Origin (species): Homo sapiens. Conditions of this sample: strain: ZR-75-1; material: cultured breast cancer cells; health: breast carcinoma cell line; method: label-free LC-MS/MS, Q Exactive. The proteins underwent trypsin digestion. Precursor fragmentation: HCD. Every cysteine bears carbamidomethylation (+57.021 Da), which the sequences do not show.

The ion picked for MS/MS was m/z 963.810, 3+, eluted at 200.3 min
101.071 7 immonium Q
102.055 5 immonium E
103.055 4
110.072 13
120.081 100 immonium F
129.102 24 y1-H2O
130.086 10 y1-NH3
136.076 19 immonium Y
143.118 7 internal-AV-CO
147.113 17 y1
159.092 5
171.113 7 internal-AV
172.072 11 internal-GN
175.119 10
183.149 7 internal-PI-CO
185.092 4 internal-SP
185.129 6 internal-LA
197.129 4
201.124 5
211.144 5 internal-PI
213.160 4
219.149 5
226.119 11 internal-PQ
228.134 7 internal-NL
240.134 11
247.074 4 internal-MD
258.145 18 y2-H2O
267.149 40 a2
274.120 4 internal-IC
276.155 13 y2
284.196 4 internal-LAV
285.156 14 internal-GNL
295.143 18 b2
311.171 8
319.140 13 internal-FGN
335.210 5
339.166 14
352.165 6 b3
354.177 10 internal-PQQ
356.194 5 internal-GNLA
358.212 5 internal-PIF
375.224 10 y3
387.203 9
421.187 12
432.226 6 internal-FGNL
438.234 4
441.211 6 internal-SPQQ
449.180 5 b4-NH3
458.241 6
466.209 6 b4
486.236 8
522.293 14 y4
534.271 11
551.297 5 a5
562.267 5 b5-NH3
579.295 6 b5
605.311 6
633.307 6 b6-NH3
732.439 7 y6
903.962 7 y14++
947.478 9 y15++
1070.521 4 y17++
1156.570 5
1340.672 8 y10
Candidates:
* FFGNLAVMDSPQQICERYPIFVEK isolated at M+1 (90%)
Modified residues: only the fixed ones; Formula: C132H198N32O37S2; Calculated mass: 2887.4037 Da; Intensity explained: 77%; Protein's organism: Homo sapiens; Precursor neutral mass: 2888.408 Da (M+1 peak); Order not shown by the fragments: A6-V7, M8-D9, P11-I14, C15-Y18, P19-I20